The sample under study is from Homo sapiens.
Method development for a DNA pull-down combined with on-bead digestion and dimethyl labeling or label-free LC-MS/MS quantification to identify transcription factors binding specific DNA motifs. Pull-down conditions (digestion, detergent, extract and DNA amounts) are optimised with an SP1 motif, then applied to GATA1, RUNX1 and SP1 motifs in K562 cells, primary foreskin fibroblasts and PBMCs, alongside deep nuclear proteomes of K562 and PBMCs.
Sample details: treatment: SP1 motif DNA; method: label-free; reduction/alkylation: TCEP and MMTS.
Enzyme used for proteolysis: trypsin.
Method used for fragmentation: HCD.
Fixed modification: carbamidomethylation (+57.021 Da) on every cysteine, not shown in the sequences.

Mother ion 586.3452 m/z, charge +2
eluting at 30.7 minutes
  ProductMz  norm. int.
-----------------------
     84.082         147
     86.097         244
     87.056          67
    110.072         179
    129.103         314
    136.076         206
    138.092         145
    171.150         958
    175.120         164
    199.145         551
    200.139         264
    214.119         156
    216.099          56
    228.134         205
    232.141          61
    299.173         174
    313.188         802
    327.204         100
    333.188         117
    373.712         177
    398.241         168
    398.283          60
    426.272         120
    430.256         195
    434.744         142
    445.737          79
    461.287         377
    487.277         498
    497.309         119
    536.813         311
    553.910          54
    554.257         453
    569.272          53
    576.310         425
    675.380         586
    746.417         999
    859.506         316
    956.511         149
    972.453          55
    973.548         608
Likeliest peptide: VVNLAVDKTGR
Confidence in the match: 99%
Chemical formula: C50H90N16O16 | Calculated mass: 1170.6721 Da | Matched intensity: 83% | Protein's organism: Homo sapiens | Neutral mass: 1170.676 Da | Order taken from the database: none
Peak labels: immonium K-NH3 at 84.082 | immonium L/I at 86.097 | immonium N at 87.056 | a2 at 171.150 | y1 at 175.120 | b2 at 199.145 | int. NL-CO at 200.139 | int. VN at 214.119 | int. NL at 228.134 | y2 at 232.141 | int. NLA at 299.173 | b3 at 313.188 | int. VNL at 327.204 | y3 at 333.188 | y7(2+) at 373.712 | int. VNLA at 398.241 | b4 at 426.272 | y8(2+) at 430.256 | y4 at 461.287 | y9(2+) at 487.277 | b5 at 497.309 | y10(2+) at 536.813 | y5 at 576.310 | y6 at 675.380 | y7 at 746.417 | y8 at 859.506 | y9-NH3 at 956.511 | y9 at 973.548